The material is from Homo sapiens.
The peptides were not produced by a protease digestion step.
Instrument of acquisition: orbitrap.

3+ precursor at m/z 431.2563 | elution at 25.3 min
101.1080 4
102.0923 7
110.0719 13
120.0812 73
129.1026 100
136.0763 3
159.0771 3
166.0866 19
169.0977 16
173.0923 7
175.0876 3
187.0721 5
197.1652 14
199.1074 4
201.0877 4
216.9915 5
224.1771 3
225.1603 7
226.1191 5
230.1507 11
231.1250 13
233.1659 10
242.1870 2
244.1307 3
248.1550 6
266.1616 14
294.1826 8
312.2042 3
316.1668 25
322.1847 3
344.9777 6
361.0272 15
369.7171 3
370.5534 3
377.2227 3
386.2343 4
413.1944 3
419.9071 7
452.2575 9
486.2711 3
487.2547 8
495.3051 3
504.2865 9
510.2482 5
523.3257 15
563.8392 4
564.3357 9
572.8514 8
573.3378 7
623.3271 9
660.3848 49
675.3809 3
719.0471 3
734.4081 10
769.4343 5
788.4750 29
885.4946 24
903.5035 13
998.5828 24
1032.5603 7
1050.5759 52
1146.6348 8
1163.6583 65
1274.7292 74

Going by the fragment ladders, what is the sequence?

The neutral mass of the precursor (m/z 431.2563, 3+) is 1290.747 Da.

From the C-terminus, the y series, with water plus one proton (19.018) as its origin:
y1 166.0866: +147.0688 = F
y2 294.1826: +128.0960 = K
y4 523.3257: +229.1431 = maybe K + T; order not shown
y5 660.3848: +137.0591 = H
y6 788.4750: +128.0902 = K
y7 903.5035: +115.0285 = D
y8 1050.5759: +147.0724 = F
y9 1163.6583: +113.0824 = L/I
The whole peptide (MH+) lies 128.10 above the last y ion, matching K

b series read N-terminus first; origin at a proton (1.007):
b2 242.1870: +241.1797 = maybe K + L/I; order not shown
b4 504.2865: +262.0995 = maybe D + F, or M + M; order not shown
b6 769.4343: +265.1478 = maybe H + K; order not shown
b8 998.5828: +229.1485 = maybe K + T; order not shown
Mass difference, last b ion to MH+ minus H2O: 275.16 = maybe F + K; order not shown

Result: KLFDKH[229.1485 Da]KF, incomplete where a mass is shown. I and L are not distinguished.

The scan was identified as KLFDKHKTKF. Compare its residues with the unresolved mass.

229.1485: KT, 229.143 by calculation
Its calculated mass is 1290.745 Da, and the precursor gives 1290.747.

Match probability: 99%
Fragment annotation: 166.0866: y1, 294.1826: y2, 523.3257: y4, 660.3848: y5, 788.4750: y6, 903.5035: y7, 452.2575: y7 2+, 1050.5759: y8, 1163.6583: y9, 242.1870: b2, 504.2865: b4, 769.4343: b6, 998.5828: b8, 563.8392: b9 2+, 377.2227: y3-H2O, 322.1847: y5-NH3 2+, 386.2343: y6-NH3 2+, 885.4946: y7-H2O, 1032.5603: y8-H2O, 1146.6348: y9-NH3, 224.1771: b2-H2O, 225.1603: b2-NH3, 486.2711: b4-H2O, 487.2547: b4-NH3, 244.1307: b4-NH3 2+, 101.1080: a1, 230.1507: int KT, 266.1616: int KH, 495.3051: int KHKT, 110.0719: imm H, 120.0812: imm F